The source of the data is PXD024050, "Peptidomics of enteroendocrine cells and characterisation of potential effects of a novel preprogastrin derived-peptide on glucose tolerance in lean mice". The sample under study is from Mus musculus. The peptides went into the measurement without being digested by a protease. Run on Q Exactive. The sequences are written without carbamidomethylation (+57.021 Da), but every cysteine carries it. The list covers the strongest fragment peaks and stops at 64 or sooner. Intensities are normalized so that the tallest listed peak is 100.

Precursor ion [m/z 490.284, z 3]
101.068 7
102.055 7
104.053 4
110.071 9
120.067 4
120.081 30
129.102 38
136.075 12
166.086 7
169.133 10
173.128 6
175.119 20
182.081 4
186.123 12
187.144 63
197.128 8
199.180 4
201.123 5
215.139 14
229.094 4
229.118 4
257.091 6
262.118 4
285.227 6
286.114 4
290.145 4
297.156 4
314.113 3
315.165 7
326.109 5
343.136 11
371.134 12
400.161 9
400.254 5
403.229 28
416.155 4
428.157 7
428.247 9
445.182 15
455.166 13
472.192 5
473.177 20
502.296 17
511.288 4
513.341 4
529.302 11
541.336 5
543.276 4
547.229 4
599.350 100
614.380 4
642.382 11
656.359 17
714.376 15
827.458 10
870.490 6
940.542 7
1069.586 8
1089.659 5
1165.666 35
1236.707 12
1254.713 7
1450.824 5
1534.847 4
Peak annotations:
mz,ion
102.055,E immonium
175.119,y1
186.123,internal GK
187.144,a2
197.128,b2-18
201.123,internal ID-28
215.139,b2
229.118,internal ID
290.145,y2
297.156,internal GKE-18
315.165,internal GKE
400.254,b4
403.229,y3
428.247,internal IGKE
502.296,y4
511.288,b5-18
529.302,b5
599.350,y5
642.382,b6
714.376,y6
827.458,y7
870.490,b8
940.542,y8
1069.586,y9
1254.713,y11
Peptide matches:
1. TIGKEIIDPVLDR | 99%
Mods: none | Bonds covered: 10 of 12 | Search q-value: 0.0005 | Species: Mus musculus | Measured neutral mass: 1467.830 Da | Order taken from the database: T1-I2, G3-K4